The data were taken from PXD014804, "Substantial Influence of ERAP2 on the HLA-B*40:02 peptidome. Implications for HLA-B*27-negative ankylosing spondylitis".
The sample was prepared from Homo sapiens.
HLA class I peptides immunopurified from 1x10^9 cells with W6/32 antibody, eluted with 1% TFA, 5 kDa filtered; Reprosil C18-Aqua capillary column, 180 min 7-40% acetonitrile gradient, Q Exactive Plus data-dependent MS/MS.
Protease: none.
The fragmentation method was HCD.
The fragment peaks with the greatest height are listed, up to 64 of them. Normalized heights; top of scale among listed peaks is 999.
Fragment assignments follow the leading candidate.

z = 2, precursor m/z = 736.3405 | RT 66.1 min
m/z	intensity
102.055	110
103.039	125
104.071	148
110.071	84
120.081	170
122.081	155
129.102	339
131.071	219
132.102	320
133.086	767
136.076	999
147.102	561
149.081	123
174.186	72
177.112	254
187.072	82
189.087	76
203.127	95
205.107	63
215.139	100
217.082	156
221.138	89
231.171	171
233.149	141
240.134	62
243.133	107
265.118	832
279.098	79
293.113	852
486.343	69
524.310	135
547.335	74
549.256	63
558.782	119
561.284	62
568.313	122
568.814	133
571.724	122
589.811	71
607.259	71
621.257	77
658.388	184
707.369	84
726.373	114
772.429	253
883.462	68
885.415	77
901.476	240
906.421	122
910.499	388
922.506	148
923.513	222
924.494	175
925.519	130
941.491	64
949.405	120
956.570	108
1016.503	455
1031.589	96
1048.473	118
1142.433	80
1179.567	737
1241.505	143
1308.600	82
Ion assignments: E immonium (102.055) | y1 (132.102) | Y immonium (136.076) | y2 (231.171) | a2 (265.118) | internal YD (279.098) | b2 (293.113) | y4 (486.343) | b9^2 (571.724) | b10^2 (621.257) | y6 (658.388) | y7 (772.429) | y8-H2O (883.462) | y8 (901.476) | y9 (1016.503) | b9 (1142.433) | y10 (1179.567) | b10 (1241.505) | y11 (1308.600)
Potential peptides: {"YEYDENGDRVVL": "firm, 99%"}
Modifications: none; Formula: C64H94N16O24; Calculated monoisotopic mass: 1470.6627 Da; Precursor error: +2.6 ppm; Share of listed intensity explained: 46%; Bonds covered: 10 of 11; Protein match: Mitogen-activated protein kinase kinase kinase 5 (MAP3K5, Q99683); Taxon: Homo sapiens; Neutral mass: 1470.666 Da